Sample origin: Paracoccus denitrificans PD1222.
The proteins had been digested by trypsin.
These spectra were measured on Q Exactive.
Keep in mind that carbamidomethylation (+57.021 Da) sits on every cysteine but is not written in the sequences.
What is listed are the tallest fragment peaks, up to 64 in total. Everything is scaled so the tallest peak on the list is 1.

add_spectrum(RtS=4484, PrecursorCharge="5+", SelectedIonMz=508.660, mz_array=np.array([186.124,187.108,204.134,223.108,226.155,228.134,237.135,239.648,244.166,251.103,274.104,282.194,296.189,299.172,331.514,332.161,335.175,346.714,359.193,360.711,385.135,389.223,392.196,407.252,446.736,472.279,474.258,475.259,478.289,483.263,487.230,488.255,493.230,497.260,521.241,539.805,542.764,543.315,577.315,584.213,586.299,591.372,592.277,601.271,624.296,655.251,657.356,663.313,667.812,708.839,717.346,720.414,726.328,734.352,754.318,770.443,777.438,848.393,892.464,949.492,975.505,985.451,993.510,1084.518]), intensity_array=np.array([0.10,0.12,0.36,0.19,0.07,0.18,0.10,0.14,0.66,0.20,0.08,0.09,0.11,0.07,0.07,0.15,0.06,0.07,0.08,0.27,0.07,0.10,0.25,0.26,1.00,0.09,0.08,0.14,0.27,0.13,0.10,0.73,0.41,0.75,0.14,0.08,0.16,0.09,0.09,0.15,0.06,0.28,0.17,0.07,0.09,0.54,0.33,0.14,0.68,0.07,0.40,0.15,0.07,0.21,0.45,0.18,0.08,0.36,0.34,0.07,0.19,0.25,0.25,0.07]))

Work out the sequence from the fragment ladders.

The precursor has m/z 508.660 and charge 5+, which gives a neutral mass of 2538.264 Da.

With water plus a proton (19.018) as the starting point, the y ladder from the C-terminus reads:
y2 204.134: +185.116 = tentatively G + K, order unknown
y3 335.175: +131.041 = M
y4 392.196: +57.021 = G
y5 521.241: +129.045 = E
y6 592.277: +71.036 = A
y7 663.313: +71.036 = A
y8 734.352: +71.039 = A
y9 848.393: +114.041 = N
y10 985.451: +137.058 = H
y11 1084.518: +99.067 = V
Going from the last y ion to the whole peptide (MH+): 1454.75 = a stretch of undetermined residues

b series from the N-terminal end, starting value H+ (1.007):
b(n) 407.252: +406.245 = a stretch of undetermined residues
b(n) 478.289: +71.037 = A
b(n) 591.372: +113.083 = L/I
b(n) 720.414: +129.042 = E
b(n) 777.438: +57.024 = G
b(n) 892.464: +115.026 = D
b(n) 993.510: +101.046 = T

From b 993.510, y 1084.518 and the neutral mass: 462.25 = a stretch of undetermined residues

From these steps alone: [406.245]ALEGDT[462.25]VHNAAAEGM[185.116]. L = Leu or Ile.

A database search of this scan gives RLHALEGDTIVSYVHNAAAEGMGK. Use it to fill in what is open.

406.245 Da is RLH, whose residues add up to 406.244.
462.25 Da is IVSY, whose residues add up to 462.248.
185.116 Da is GK, whose residues add up to 185.116.
Total: 2538.265 Da calculated, 2538.264 Da from the precursor.

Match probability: 99%
Peak annotations:
* 204.134 = y(2)
* 335.175 = y(3)
* 392.196 = y(4)
* 521.241 = y(5)
* 592.277 = y(6)
* 663.313 = y(7)
* 332.161 = y(7)^2+
* 734.352 = y(8)
* 848.393 = y(9)
* 985.451 = y(10)
* 493.230 = y(10)^2+
* 1084.518 = y(11)
* 542.764 = y(11)^2+
* 624.296 = y(12)^2+
* 667.812 = y(13)^2+
* 717.346 = y(14)^2+
* 407.252 = b(3)
* 478.289 = b(4)
* 239.648 = b(4)^2+
* 591.372 = b(5)
* 296.189 = b(5)^2+
* 720.414 = b(6)
* 360.711 = b(6)^2+
* 777.438 = b(7)
* 389.223 = b(7)^2+
* 892.464 = b(8)
* 446.736 = b(8)^2+
* 993.510 = b(9)
* 497.260 = b(9)^2+
* 186.124 = y(2)-H2O
* 187.108 = y(2)-NH3
* 708.839 = y(14)-NH3^2+
* 975.505 = b(9)-H2O
* 488.255 = b(9)-H2O^2+
* 223.108 = internal-SY-CO
* 237.135 = internal-VH
* 251.103 = internal-SY
* 274.104 = internal-GDT
* 487.230 = internal-SYVH